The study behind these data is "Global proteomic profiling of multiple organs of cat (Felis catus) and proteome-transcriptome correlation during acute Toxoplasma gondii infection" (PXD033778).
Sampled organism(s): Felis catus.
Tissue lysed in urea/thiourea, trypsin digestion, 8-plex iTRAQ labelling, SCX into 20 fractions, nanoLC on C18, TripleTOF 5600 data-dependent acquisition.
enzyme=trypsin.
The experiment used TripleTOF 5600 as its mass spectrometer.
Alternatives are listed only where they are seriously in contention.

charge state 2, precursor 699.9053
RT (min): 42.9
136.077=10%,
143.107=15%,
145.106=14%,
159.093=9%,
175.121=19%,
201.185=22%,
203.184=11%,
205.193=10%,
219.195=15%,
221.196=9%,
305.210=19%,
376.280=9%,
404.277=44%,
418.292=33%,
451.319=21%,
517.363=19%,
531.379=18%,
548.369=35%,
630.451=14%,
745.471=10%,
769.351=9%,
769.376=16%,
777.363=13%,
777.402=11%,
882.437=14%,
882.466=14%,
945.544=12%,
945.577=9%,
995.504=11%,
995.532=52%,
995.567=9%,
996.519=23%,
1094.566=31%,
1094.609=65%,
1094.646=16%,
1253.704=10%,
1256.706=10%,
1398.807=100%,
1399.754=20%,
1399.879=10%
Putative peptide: [+304.2054]-VLIFSQMTR
Probability: 98%
Mods: an iTRAQ 8-plex tag on the N-terminus
Calculated monoisotopic mass: 1397.8008 Da
Intensity explained: 38%
Cleavages seen: 4 of 8
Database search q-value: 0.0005
Residues whose order the peaks leave open: F4-T8
Fragment matches: [(1398.807, "precursor"), (995.532, "y8"), (404.277, "b1"), (517.363, "b2"), (305.210, "tag ion"), (175.121, "y1"), (769.376, "y6"), (882.437, "y7"), (630.451, "b3"), (376.280, "a1")]